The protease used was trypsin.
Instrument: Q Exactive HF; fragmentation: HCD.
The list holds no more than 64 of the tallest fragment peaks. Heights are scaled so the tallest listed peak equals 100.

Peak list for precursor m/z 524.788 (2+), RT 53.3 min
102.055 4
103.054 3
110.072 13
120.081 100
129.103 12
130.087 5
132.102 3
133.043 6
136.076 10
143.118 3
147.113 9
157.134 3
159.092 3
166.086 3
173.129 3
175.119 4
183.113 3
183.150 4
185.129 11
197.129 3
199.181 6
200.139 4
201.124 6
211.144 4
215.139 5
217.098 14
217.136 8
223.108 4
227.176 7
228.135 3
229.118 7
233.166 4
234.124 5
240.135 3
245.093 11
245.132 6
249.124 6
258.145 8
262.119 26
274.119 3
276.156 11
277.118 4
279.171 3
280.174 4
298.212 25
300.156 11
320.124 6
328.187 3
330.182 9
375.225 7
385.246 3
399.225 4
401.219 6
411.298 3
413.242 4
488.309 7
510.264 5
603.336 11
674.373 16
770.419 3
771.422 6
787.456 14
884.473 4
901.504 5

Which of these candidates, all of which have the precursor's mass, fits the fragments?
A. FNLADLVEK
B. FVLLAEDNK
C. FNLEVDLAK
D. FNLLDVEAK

(A)

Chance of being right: 0.99
Peak assignments:
y1 147.113
y2 276.156
y3 375.225
y4 488.309
y5 603.336
y6 674.373
y7 787.456
y8 901.504
b2 262.119
y1-H2O 129.103
y1-NH3 130.087
y2-H2O 258.145
y8-NH3 884.473
b2-NH3 245.093
a2 234.124
internal LA-CO 157.134
internal LA 185.129
internal NL-CO 200.139
internal DL-CO 201.124
internal NL 228.135
internal DL 229.118
internal LAD 300.156
internal DLV 328.187
internal ADLV 399.225
internal LADL 413.242
immonium E 102.055
immonium F 120.081